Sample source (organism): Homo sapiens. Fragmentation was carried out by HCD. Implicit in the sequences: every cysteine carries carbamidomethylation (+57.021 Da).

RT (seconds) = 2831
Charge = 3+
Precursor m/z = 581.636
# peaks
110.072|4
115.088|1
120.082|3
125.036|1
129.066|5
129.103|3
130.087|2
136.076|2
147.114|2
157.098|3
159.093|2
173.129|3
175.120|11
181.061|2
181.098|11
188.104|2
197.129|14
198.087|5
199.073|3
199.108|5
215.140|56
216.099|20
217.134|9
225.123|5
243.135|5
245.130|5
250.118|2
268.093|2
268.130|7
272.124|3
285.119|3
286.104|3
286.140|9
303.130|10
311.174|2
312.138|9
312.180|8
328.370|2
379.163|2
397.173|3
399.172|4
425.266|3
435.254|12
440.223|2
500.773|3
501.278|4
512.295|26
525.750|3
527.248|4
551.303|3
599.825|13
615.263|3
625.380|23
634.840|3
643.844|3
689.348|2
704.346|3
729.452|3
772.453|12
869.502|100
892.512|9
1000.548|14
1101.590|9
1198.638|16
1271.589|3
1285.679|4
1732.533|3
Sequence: EISQSPTMPFLSLHR, probability 0.99
Modified residues: none; Elemental formula: C77H123N21O23S; Calculated mass: 1741.8821 Da; Matched intensity: 78%; Backbone bonds with an ion: 12 of 14; Measured neutral mass: 1741.886 Da; Stretches of unproven order: E1-I2, S3-Q4
Fragment ions: 110.07 [immonium H] | 120.08 [immonium F] | 175.12 [y1] | 181.10 [internal PT-18] | 188.10 [internal SQ-28] | 198.09 [internal SQ-18] | 199.11 [internal PT] | 215.14 [a2] | 216.10 [internal SQ] | 217.13 [internal PF-28] | 225.12 [b2-18] | 243.14 [b2] | 245.13 [internal PF] | 268.13 [internal SPT-18] | 285.12 [internal SQS-18] | 286.14 [internal SPT] | 303.13 [internal SQS] | 312.18 [y2] | 425.27 [y3] | 435.25 [y7(2+)] | 500.77 [y8(2+)] | 512.30 [y4] | 527.25 [b5-18] | 551.30 [y9(2+)] | 599.83 [y10(2+)] | 625.38 [y5] | 772.45 [y6] | 869.50 [y7] | 1000.55 [y8] | 1101.59 [y9] | 1198.64 [y10] | 1285.68 [y11]